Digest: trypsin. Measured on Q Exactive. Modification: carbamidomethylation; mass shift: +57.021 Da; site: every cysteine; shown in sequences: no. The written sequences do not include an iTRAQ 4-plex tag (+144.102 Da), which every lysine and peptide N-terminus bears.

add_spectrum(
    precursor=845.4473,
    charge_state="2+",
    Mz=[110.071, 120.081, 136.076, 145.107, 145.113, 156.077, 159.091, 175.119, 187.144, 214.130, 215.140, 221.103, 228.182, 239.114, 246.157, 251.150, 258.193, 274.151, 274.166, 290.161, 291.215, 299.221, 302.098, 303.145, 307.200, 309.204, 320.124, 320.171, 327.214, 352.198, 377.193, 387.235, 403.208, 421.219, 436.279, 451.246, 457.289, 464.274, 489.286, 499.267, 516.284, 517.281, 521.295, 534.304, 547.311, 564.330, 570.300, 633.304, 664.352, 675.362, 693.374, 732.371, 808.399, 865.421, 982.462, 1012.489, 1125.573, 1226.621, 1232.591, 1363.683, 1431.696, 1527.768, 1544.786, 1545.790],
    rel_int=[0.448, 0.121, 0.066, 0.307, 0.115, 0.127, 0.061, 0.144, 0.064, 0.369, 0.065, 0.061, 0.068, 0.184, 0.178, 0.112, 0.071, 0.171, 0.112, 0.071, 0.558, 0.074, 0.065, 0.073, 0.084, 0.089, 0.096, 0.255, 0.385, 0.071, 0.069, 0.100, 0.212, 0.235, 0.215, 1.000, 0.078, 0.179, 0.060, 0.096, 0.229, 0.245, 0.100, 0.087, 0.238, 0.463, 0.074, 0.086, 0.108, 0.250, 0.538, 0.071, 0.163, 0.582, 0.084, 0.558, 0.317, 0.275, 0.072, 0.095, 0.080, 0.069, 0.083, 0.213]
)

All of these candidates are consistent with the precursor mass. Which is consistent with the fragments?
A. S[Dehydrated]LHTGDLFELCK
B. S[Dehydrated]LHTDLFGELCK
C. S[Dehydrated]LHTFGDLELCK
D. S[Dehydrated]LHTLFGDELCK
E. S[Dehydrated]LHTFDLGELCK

Pick D, S[Dehydrated]LHTLFGDELCK. b and y ions matched in the spectrum: 11 for A, 11 for B, 11 for C, 14 for D and 11 for E.

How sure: highly likely
Labelled peaks: 110.07: imm H, 120.08: imm F, 187.14: TL-CO internal, 214.13: b1, 215.14: TL internal, 221.10: HT-H2O internal, 239.11: HT internal, 251.15: LH internal, 291.22: y1, 299.22: a2, 302.10: GDE internal, 309.20: b2-H2O, 320.12: FGD internal, 327.21: b2, 352.20: LHT internal, 436.28: a3, 451.25: y2, 464.27: b3, 499.27: b8²⁺, 547.31: b4-H2O, 564.33: y3, 675.36: y4-H2O, 693.37: y4, 808.40: y5, 865.42: y6, 1012.49: y7, 1125.57: y8, 1226.62: y9, 1363.68: y10